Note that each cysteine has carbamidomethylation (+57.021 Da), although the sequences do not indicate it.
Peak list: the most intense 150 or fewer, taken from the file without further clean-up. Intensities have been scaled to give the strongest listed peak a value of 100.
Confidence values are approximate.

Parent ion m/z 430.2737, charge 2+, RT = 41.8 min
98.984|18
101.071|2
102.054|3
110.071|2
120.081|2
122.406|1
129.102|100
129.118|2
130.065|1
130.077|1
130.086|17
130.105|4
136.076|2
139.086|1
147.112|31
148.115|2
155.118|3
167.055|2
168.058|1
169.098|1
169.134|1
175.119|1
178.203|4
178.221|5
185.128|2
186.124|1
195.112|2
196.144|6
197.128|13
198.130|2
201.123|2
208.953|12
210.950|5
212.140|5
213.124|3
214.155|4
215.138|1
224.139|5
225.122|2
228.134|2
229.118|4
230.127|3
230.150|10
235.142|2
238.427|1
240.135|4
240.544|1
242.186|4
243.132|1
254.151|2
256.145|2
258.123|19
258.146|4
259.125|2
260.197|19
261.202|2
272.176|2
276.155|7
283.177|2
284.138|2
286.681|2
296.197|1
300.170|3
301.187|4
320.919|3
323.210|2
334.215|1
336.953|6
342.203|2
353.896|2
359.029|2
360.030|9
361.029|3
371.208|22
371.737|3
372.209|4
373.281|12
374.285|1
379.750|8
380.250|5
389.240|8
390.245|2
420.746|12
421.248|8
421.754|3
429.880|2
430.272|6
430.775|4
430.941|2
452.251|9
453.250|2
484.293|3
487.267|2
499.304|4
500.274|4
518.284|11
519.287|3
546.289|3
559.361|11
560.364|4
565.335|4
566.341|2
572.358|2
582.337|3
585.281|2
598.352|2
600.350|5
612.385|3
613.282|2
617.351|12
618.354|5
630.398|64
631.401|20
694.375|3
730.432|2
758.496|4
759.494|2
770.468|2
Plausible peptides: {"TKAWLLK": "99%"}
Modified residues: none
Calculated mass: 858.5327 Da
Mass error: +0.1 ppm
Intensity explained: 54%
Backbone bonds with an ion: 6 of 6
Order taken from the database: none
Marked peaks: 129.10 [y1-H2O], 630.40 [y5], 147.11 [y1], 371.21 [int(AWL)], 631.40 [y5 isotope], 260.20 [y2], 130.09 [y1-NH3], 373.28 [y3], 559.36 [y4], 230.15 [b2], 379.75 [y6^2+], 430.27 [precursor^2+], 212.14 [b2-H2O], 600.35 [b5], 380.25 [y6^2+ isotope], 301.19 [b3], 560.36 [y4 isotope], 758.50 [y6], 242.19 [y2-H2O], 372.21 [int(AWL) isotope], 430.78 [precursor^2+ isotope], 499.30 [int(KAWL)], 213.12 [b2-NH3], 484.29 [int(AWLL)], 582.34 [b5-H2O], 261.20 [y2 isotope], 759.49 [y6 isotope], 283.18 [b3-H2O], 487.27 [b4], 572.36 [a5], 148.12 [y1 isotope], 374.29 [y3 isotope]

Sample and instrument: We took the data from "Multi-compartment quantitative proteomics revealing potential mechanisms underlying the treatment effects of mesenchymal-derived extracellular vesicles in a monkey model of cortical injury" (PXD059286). Source species: Macaca mulatta. Conditions of this sample: material: depleted plasma; health: cortical injury of primary motor cortex; time: 14 days after injury (before second infusion). The sample was digested using trypsin. Spectra from Orbitrap Fusion Lumos, fragmentation method HCD.